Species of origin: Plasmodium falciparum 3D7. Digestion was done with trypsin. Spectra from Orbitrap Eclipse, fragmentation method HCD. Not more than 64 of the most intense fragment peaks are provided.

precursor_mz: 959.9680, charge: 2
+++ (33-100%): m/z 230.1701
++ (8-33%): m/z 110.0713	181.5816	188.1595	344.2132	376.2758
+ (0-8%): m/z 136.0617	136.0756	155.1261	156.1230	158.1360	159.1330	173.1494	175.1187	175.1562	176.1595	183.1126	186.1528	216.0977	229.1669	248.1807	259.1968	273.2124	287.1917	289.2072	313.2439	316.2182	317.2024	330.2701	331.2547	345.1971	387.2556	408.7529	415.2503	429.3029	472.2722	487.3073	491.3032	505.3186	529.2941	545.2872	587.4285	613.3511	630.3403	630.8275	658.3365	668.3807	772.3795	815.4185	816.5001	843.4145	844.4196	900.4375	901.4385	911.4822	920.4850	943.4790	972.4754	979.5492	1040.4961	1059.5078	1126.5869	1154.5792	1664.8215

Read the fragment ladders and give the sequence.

The 2+ precursor at m/z 959.9680 corresponds to a neutral mass of 1917.921 Da.

In the y series, reading runs from the C-terminus and begins at water plus a proton (19.018):
y1 376.2758: +357.2580 = K(+229.16)
y2 505.3186: +129.0428 = E
y3 668.3807: +163.0621 = Y
Going from the last y ion to the whole peptide (MH+): 1250.55 = a gap that this step does not resolve

From the N-terminus, the b series, with one proton (1.007) as its origin:
b1 287.1917: +286.1844 = G with the terminal +229.16
b2 344.2132: +57.0215 = G
b3 415.2503: +71.0371 = A
b4 472.2722: +57.0219 = G
b5 529.2941: +57.0219 = G
b6 658.3365: +129.0424 = E
b7 772.3795: +114.0430 = N
b8 843.4145: +71.0350 = A
b9 900.4375: +57.0230 = G

Joining the ladders at b 900.4375 and y 668.3807: 351.12 = a gap that this step does not resolve

What the steps support is [+229.1629]-GGAGGENAG<351.12>YEK[+229.1629]; they leave the rest open.

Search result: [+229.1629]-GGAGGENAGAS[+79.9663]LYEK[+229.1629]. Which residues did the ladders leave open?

351.12 = AS[+79.9663]L (calculated 351.120)
Total: 1917.924 Da calculated, 1917.921 Da from the precursor.

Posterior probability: 0.98
Annotation: 376.28 -> y1 +K[+229.1629]; 505.32 -> y2 +E; 668.38 -> y3 +Y; 287.19 -> b1 +[+229.1629]-G; 344.21 -> b2 +G; 415.25 -> b3 +A; 472.27 -> b4 +G; 529.29 -> b5 +G; 658.34 -> b6 +E; 772.38 -> b7 +N; 843.41 -> b8 +A; 900.44 -> b9 +G; 487.31 -> y2-H2O; 1040.50 -> b11-H3PO4; 259.20 -> a1; 316.22 -> a2; 387.26 -> a3; 630.34 -> a6; 815.42 -> a8; 136.08 -> immonium Y; 230.17 -> tag ion; 901.44 -> b9 isotope